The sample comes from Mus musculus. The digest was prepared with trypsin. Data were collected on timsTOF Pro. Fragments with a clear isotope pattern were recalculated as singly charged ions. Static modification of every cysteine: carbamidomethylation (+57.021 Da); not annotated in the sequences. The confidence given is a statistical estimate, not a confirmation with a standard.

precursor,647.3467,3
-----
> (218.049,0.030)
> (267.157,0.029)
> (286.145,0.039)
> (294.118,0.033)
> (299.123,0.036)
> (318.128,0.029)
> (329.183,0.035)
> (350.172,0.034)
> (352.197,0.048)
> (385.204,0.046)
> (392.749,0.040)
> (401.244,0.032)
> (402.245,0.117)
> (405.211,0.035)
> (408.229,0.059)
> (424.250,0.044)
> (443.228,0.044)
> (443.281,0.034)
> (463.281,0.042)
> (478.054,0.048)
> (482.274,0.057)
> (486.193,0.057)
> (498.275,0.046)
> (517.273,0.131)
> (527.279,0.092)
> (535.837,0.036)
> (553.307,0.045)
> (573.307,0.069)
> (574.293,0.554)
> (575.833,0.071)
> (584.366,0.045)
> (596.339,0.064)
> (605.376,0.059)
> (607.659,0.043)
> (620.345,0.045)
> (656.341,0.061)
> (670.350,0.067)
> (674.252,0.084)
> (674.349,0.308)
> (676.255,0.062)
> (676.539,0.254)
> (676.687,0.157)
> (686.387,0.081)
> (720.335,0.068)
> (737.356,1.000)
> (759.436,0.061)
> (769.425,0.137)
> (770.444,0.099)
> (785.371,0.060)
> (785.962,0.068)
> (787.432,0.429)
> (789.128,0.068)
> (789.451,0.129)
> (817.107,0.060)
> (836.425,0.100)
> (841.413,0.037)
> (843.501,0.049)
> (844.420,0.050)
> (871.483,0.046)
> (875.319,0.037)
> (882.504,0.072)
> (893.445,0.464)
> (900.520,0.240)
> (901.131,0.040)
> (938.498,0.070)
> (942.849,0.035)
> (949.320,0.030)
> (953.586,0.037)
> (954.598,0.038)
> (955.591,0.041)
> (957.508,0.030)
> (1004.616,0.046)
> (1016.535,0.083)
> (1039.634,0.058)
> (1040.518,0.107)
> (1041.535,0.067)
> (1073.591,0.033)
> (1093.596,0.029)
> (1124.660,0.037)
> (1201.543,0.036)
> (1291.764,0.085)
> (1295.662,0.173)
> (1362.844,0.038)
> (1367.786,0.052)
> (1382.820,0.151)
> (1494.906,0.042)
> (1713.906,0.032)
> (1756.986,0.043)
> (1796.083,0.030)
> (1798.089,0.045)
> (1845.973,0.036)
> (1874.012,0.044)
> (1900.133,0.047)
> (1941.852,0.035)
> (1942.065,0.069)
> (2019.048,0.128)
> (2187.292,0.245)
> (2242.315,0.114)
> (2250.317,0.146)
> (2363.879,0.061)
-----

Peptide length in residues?
17 residues long.

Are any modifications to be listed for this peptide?
Negative.

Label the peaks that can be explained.
329.18: QSL internal | 402.25: y3 | 517.27: y4 | 527.28: b5 | 574.29: y5 | 656.34: b6-H2O | 674.35: b6 | 686.39: PQSLFI internal | 720.34: y6-NH3 | 737.36: y6 | 759.44: a7 | 769.43: b7-H2O | 787.43: b7 | 836.43: y7 | 882.50: b8-H2O | 893.45: y8 | 900.52: b8 | 1040.52: y9

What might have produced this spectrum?
1) TPQSLFILFGVYGDVQR	0.99

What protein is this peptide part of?
Polypyrimidine tract-binding protein 1 (Ptbp1, P17225), residues 374 to 390.

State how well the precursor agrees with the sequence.
From the calculated m/z, 647.3474, an error of -1.1 ppm follows.

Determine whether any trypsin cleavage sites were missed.
No.